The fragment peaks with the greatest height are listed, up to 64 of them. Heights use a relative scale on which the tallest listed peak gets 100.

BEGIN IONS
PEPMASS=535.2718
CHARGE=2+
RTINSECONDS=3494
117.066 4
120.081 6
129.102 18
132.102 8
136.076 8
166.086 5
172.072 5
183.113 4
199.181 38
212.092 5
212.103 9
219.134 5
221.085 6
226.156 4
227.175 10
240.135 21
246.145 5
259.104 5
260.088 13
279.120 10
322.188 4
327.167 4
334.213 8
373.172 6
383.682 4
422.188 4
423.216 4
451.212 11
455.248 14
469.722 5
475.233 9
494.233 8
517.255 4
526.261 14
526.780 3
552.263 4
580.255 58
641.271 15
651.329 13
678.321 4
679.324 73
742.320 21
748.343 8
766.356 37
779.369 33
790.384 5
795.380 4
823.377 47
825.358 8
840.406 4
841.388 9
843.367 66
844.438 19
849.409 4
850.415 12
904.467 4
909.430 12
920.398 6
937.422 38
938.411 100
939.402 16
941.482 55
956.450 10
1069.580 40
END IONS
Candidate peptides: {"LLTTM[+15.9949]GDRF": "almost certain"}
Modifications: oxidation on M5
Molecular formula: C46H76N12O15S
Calculated monoisotopic mass: 1068.5274 Da
Precursor mass error: +1.6 ppm
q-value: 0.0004
Peak labels:
y1 166.086
y2 322.188
y4 494.233
y5 641.271
y6 742.320
y7 843.367
y7++ 422.188
y8 956.450
b2 227.175
y6-CH4SO 678.321
y7-CH4SO 779.369
y7-H2O 825.358
y8-H2O++ 469.722
a2 199.181
p-H2O++ 526.261
immonium F 120.081
Probable second peptide in the scan: RYMEVSGNL, charge 2, m/z 534.76; its peaks: y1 132.102, y2 246.145, b3 451.212, b4 580.255, b5 679.324, b6 766.356, b7 823.377, b8 937.422

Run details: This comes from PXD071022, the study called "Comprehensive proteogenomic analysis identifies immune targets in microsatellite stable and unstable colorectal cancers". Origin (species): Homo sapiens. Frozen tumour tissue was homogenised and lysed in CHAPS. MHC I complexes were immunoprecipitated with W6/32, eluted with acid and peptides desalted on C18 stage tips. Runs used a nanoLC Aurora 25 cm C18 column with a 106 min gradient on an Orbitrap Ascend in DDA mode. Sample details: material: primary tumor tissue (colon); clinical group: mucinous adenocarcinoma; extract: HLA class I peptides (W6/32 immunoprecipitation). A protease was not used on the sample before the peptides were measured. What were the spectra measured on? Orbitrap Ascend.